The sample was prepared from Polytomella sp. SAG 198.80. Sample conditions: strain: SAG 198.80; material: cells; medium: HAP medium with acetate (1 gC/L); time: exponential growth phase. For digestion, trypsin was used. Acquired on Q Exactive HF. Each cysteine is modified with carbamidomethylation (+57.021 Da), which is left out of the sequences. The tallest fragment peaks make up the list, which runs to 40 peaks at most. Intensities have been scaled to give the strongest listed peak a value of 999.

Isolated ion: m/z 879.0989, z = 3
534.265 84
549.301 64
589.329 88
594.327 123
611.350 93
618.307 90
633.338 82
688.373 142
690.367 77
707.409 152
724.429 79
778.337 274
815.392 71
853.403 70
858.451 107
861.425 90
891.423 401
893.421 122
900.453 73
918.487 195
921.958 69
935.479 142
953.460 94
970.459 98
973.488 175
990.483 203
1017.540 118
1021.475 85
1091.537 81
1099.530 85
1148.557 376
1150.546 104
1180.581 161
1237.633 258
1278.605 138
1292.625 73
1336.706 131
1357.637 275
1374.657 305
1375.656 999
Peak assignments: 589.329 is y6, 918.487 is y9, 1017.540 is y10, 1237.633 is y12, 1336.706 is y13, 858.451 is y16++, 935.479 is y18++, 1180.581 is y22++
Candidate: MGSYPMVPGHEIVGYVTEVGANVTK (confidence 0.90)
Theoretical neutral mass: 2634.2822 Da; Precursor error: -2.8 ppm; Protein: Enoyl reductase (ER) domain-containing protein (PPAR00522_LOCUS9525, A0A7S0UZI6); Residues the ladder does not order: M1-S3, Y4-V7, P8-G9, H10-I12, G14-Y15, T17-V19, G20-K25